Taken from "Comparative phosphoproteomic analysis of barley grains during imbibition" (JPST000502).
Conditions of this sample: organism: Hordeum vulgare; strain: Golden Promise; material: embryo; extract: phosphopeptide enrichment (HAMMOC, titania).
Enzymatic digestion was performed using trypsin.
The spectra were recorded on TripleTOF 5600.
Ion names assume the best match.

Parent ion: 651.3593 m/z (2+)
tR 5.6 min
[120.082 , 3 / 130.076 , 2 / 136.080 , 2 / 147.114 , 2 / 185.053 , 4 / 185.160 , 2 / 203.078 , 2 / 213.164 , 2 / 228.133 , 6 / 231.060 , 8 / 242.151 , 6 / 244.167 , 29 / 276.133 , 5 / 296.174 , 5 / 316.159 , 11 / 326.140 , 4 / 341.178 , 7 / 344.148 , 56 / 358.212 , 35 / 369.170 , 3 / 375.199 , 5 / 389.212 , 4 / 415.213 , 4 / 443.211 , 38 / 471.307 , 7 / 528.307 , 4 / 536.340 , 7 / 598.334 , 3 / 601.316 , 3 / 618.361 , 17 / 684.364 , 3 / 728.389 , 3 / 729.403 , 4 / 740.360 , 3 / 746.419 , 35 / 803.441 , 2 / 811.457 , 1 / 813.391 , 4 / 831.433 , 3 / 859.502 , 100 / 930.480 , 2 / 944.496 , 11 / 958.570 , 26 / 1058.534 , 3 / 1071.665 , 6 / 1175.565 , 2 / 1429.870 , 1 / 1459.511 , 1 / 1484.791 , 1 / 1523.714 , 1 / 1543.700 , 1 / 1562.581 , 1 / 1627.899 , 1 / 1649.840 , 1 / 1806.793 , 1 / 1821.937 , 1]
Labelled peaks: y1 +K (147.11); y2 +P (244.17); y3 +N (358.21); y5 +FL (618.36); y6 +Q (746.42); y7 +I (859.50); y8 +V (958.57); y9 +L (1071.67); y9++ (536.34); b2 +DD (231.06); b3 +L (344.15); b4 +V (443.21); b6 +IQ (684.36); b7 +F (831.43); b8 +L (944.50); b9 +N (1058.53); y3-NH3 (341.18); y6-NH3 (729.40); b3-H2O (326.14); IQ internal (242.15); QF internal (276.13); F immonium (120.08)
ID: DDLVIQFLNPK
Estimated confidence: 99%
Monoisotopic mass: 1300.7027 Da | Precursor error: +1.0 ppm | Matched intensity: 81% | Backbone bonds with an ion: 9 of 10 | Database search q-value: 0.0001 | Stretches of unproven order: none